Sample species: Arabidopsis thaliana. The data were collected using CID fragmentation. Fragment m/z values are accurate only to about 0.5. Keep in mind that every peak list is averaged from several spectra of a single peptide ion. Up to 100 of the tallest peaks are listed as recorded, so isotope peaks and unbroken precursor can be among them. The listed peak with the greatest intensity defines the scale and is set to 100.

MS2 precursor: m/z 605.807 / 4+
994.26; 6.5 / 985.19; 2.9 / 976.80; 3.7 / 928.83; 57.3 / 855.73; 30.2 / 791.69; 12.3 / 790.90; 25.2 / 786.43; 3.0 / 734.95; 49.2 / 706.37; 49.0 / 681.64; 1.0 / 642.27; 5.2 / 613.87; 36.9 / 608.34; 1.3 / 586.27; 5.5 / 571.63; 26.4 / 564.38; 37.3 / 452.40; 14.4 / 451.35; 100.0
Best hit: (+304.21)-GHYLN(+0.98)ATAGTC(+57.02)EEM(+15.99)IK(+304.21) (confidence 90%)
Molecular formula: C89[13C]14H166N26[15N]2O34S2
Calculated monoisotopic mass: 2419.1973 Da
Bonds covered: 4 of 15
Peak identities: 451.35 y(1), 928.83 b(14)(2+), 564.38 y(2), 855.73 b(13)(2+), 790.90 b(12)(2+), 452.40 y(1) M+1